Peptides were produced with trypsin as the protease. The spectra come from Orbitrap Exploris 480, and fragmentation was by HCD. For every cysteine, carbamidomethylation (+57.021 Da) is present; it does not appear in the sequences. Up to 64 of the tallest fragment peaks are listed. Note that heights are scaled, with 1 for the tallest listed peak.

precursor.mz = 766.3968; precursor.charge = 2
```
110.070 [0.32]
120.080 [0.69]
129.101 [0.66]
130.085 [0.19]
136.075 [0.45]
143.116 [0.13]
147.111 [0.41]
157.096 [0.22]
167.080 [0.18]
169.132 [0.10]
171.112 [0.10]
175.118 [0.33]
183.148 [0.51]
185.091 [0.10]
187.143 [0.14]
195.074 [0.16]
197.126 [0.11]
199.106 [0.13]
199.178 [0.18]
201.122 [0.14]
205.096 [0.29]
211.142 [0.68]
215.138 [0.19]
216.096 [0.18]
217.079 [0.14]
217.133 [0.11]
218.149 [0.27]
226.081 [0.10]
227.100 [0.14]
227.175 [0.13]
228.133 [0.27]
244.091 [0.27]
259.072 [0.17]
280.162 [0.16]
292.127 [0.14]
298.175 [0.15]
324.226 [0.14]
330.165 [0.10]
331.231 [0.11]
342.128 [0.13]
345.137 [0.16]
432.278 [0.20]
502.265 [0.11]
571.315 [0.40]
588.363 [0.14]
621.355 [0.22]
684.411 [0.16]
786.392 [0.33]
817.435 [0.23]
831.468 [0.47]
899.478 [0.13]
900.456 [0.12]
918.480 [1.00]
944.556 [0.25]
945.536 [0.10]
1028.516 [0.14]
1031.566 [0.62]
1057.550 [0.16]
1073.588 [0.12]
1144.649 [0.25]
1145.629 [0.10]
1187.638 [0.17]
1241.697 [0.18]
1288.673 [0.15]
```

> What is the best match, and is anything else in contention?
* NETNEIFIPVAER (90%)

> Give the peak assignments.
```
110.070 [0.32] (unknown)
120.080 [0.69] (imm. F)
129.101 [0.66] (unknown)
130.085 [0.19] (unknown)
136.075 [0.45] (unknown)
143.116 [0.13] (unknown)
147.111 [0.41] (unknown)
157.096 [0.22] (unknown)
167.080 [0.18] (unknown)
169.132 [0.10] (unknown)
171.112 [0.10] (unknown)
175.118 [0.33] (y1)
183.148 [0.51] (unknown)
185.091 [0.10] (unknown)
187.143 [0.14] (unknown)
195.074 [0.16] (unknown)
197.126 [0.11] (unknown)
199.106 [0.13] (unknown)
199.178 [0.18] (unknown)
201.122 [0.14] (unknown)
205.096 [0.29] (unknown)
211.142 [0.68] (unknown)
215.138 [0.19] (unknown)
216.096 [0.18] (a2)
217.079 [0.14] (unknown)
217.133 [0.11] (unknown)
218.149 [0.27] (unknown)
226.081 [0.10] (b2-H2O)
227.100 [0.14] (unknown)
227.175 [0.13] (unknown)
228.133 [0.27] (unknown)
244.091 [0.27] (b2)
259.072 [0.17] (unknown)
280.162 [0.16] (unknown)
292.127 [0.14] (unknown)
298.175 [0.15] (unknown)
324.226 [0.14] (unknown)
330.165 [0.10] (unknown)
331.231 [0.11] (unknown)
342.128 [0.13] (unknown)
345.137 [0.16] (b3)
432.278 [0.20] (unknown)
502.265 [0.11] (unknown)
571.315 [0.40] (y5)
588.363 [0.14] (unknown)
621.355 [0.22] (unknown)
684.411 [0.16] (y6)
786.392 [0.33] (unknown)
817.435 [0.23] (unknown)
831.468 [0.47] (y7)
899.478 [0.13] (unknown)
900.456 [0.12] (unknown)
918.480 [1.00] (unknown)
944.556 [0.25] (y8)
945.536 [0.10] (unknown)
1028.516 [0.14] (unknown)
1031.566 [0.62] (unknown)
1057.550 [0.16] (unknown)
1073.588 [0.12] (y9)
1144.649 [0.25] (unknown)
1145.629 [0.10] (unknown)
1187.638 [0.17] (y10)
1241.697 [0.18] (unknown)
1288.673 [0.15] (y11)
```

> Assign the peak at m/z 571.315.
m/z 571.315 is assigned as y5, that is, the last 5 residues (PVAER), charge 1+.

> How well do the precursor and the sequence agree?
A theoretical m/z of 766.3912 puts the error at +7.3 ppm.

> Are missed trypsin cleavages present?
No, none.